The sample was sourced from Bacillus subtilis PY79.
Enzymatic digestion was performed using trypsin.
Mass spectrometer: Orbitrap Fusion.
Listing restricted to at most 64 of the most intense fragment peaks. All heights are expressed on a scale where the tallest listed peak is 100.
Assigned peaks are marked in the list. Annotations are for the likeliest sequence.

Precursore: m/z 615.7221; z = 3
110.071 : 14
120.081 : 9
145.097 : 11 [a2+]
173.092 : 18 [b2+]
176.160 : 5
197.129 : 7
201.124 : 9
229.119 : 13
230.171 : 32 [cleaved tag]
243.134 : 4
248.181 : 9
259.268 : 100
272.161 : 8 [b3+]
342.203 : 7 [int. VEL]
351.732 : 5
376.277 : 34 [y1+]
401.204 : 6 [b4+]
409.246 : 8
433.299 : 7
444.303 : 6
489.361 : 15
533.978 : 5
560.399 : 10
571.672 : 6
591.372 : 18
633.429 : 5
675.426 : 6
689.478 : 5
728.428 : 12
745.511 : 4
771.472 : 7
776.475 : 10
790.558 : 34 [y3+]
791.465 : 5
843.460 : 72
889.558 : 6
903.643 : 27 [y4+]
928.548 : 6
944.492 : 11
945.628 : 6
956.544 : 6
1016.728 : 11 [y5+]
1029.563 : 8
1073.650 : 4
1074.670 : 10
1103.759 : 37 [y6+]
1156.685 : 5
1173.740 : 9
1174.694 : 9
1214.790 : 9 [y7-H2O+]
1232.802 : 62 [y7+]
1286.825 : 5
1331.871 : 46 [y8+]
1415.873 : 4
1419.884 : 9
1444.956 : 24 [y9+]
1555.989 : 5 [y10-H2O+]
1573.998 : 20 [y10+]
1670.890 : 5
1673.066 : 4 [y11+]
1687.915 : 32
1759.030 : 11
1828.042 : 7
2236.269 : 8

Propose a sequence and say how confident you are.
1. TAVELVESLLGK[TMT6plex]K[TMT6plex], probability 0.99

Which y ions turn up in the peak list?
y1, y3, y4, y5, y6, y7, y8, y9, y10 and y11.